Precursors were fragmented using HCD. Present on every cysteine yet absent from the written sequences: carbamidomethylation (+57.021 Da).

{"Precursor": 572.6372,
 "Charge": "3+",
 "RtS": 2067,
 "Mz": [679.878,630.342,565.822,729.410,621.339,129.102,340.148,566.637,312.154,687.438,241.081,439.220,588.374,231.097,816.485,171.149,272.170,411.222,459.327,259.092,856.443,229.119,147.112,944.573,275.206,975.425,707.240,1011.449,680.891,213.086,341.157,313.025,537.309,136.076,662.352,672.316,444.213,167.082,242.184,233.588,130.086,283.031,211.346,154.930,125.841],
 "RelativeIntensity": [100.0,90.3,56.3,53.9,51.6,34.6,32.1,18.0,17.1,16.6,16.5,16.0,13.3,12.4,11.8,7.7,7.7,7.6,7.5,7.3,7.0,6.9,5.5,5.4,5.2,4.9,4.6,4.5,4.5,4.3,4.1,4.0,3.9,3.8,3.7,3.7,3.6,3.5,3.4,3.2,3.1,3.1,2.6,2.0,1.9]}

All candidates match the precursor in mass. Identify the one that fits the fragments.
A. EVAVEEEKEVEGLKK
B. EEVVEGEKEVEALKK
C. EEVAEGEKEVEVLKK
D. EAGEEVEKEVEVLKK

Final answer: B, EEVVEGEKEVEALKK. The number of matched b and y ions is 3 for A, 13 for B, 5 for C and 2 for D.

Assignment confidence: secure, 99%
Identified fragments:
  147.112 y1
  275.206 y2
  459.327 y4
  588.374 y5
  687.438 y6
  816.485 y7
  944.573 y8
  537.309 y9++
  565.822 y10++
  630.342 y11++
  679.878 y12++
  729.410 y13++
  259.092 b2
  129.102 y1-H2O
  130.086 y1-NH3
  621.339 y11-H2O++
  241.081 b2-H2O
  340.148 b3-H2O
  439.220 b4-H2O
  1011.449 b9-H2O
  231.097 a2
  566.637 precursor-H2O+++
  229.119 internal EV
  242.184 internal LK